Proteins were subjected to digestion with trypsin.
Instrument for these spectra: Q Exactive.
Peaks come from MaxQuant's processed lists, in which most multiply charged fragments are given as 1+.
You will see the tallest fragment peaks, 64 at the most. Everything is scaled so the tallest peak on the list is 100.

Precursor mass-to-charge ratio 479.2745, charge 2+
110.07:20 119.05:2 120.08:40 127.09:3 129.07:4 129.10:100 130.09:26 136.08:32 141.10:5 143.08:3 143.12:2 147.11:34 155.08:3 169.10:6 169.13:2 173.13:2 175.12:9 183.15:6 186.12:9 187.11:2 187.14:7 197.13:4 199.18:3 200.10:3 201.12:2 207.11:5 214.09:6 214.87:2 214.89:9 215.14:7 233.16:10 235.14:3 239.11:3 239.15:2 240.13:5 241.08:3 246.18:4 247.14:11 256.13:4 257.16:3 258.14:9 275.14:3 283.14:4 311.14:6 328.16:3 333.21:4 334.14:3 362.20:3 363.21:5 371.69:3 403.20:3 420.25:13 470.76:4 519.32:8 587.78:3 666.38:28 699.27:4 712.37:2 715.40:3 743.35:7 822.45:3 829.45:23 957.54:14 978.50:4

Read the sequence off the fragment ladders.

Converting the precursor at m/z 479.2745 (2+) to neutral mass gives 956.534 Da.

For the y series, read from the C-terminus and start from water plus a proton (19.018):
y1 147.11: +128.09 = K
y2 246.18: +99.07 = V
y3 333.21: +87.03 = S
y4 420.25: +87.04 = S
y5 519.32: +99.07 = V
y6 666.38: +147.06 = F
y7 829.45: +163.07 = Y
Last y ion to whole peptide (MH+): 128.09 = K

Record: peptide KYFVSSVK, matched; mass 956.533 Da, calculated.

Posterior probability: 99%
Fragment assignments:
129.10: y1-H2O
120.08: Imm-F
147.11: y1
136.08: Imm-Y
666.38: y6
130.09: y1-NH3
829.45: y7
957.54: prec
420.25: y4
519.32: y5
470.76: prec-NH3++
246.18: y2
333.21: y3
275.14: b2-NH3
712.37: b6